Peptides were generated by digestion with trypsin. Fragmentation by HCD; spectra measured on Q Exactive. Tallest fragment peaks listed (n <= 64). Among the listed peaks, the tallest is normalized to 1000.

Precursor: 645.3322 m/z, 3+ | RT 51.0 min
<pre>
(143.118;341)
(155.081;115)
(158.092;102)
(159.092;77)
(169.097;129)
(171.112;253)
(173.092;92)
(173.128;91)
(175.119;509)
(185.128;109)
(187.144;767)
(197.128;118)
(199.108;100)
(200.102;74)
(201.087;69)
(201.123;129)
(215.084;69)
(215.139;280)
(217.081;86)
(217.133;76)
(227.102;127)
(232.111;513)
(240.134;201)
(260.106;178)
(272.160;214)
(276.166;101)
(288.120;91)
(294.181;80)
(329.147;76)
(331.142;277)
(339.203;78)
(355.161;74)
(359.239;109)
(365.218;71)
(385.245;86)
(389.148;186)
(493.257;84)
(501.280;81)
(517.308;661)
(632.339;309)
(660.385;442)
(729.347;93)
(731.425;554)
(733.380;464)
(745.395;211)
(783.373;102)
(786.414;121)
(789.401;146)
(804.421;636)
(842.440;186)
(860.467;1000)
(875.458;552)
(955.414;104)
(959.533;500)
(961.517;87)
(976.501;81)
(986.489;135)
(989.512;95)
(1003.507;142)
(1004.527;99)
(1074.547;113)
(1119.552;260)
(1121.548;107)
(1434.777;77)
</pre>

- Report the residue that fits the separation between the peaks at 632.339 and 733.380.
  Measured gap 101.041 versus residue mass 101.048: a match to threonine (T).

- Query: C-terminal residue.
  R (arginine).

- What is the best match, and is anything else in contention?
  TLGLSTTDAAQAATDLQTR
Probability correct: 0.99
Alternative assignments: nothing close

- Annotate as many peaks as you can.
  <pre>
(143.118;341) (int LG-CO)
(155.081;115) (int AT-H2O)
(158.092;102) (y1-NH3+)
(159.092;77) (?)
(169.097;129) (?)
(171.112;253) (int LG)
(173.092;92) (int AT)
(173.128;91) (int LS-CO)
(175.119;509) (y1+)
(185.128;109) (?)
(187.144;767) (a2+)
(197.128;118) (b2-H2O+)
(199.108;100) (?)
(200.102;74) (int AQ)
(201.087;69) (?)
(201.123;129) (int LS)
(215.084;69) (?)
(215.139;280) (b2+)
(217.081;86) (int TD)
(217.133;76) (?)
(227.102;127) (?)
(232.111;513) (?)
(240.134;201) (?)
(260.106;178) (?)
(272.160;214) (b3+)
(276.166;101) (y2+)
(288.120;91) (int TDA)
(294.181;80) (?)
(329.147;76) (?)
(331.142;277) (?)
(339.203;78) (?)
(355.161;74) (?)
(359.239;109) (?)
(365.218;71) (?)
(385.245;86) (b4+)
(389.148;186) (?)
(493.257;84) (y9-H2O++)
(501.280;81) (?)
(517.308;661) (y4+)
(632.339;309) (y5+)
(660.385;442) (?)
(729.347;93) (?)
(731.425;554) (?)
(733.380;464) (y6+)
(745.395;211) (?)
(783.373;102) (?)
(786.414;121) (y7-H2O+)
(789.401;146) (b8+)
(804.421;636) (y7+)
(842.440;186) (b9-H2O+)
(860.467;1000) (?)
(875.458;552) (y8+)
(955.414;104) (?)
(959.533;500) (?)
(961.517;87) (?)
(976.501;81) (?)
(986.489;135) (y9-NH3+)
(989.512;95) (?)
(1003.507;142) (y9+)
(1004.527;99) (?)
(1074.547;113) (y10+)
(1119.552;260) (?)
(1121.548;107) (?)
(1434.777;77) (?)
</pre>